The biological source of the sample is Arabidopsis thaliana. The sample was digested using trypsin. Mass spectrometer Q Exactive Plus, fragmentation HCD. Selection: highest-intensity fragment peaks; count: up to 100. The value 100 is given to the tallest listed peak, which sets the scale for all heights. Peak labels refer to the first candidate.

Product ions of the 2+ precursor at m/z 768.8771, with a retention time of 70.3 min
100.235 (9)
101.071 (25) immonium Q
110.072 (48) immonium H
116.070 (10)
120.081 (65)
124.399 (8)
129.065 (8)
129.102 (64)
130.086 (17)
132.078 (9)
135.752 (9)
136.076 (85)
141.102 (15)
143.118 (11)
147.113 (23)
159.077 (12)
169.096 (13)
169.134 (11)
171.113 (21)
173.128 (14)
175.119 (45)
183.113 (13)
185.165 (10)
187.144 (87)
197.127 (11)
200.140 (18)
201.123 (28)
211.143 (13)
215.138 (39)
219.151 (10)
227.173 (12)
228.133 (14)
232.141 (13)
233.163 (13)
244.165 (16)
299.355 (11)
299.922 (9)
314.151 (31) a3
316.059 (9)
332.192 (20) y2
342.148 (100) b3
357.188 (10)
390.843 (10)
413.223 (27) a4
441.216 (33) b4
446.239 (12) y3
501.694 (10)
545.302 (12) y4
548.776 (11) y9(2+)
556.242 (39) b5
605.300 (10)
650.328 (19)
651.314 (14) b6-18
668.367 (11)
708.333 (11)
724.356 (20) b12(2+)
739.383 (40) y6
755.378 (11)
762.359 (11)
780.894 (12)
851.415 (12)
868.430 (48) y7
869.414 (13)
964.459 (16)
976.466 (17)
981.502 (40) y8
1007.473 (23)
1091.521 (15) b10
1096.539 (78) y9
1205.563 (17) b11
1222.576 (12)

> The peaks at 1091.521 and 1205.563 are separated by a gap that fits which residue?
Gap: 114.042 | Match: asparagine (N) | Residue mass: 114.043

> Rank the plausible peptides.
[-17.0265]-QMVVDIEGHVNK[+114.0429]A
Confidence in the match: 0.99

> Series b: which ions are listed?
b3, b4, b5, b10, b11 and b12.

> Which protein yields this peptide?
AT4G23670 protein (At4g23670, Q9SUR0), residues 139 to 151 (not unique: other genes encoding it, 1).

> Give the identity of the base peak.
The ion b3 accounts for m/z 342.148: the first 3 residues (QMV), charge 1+.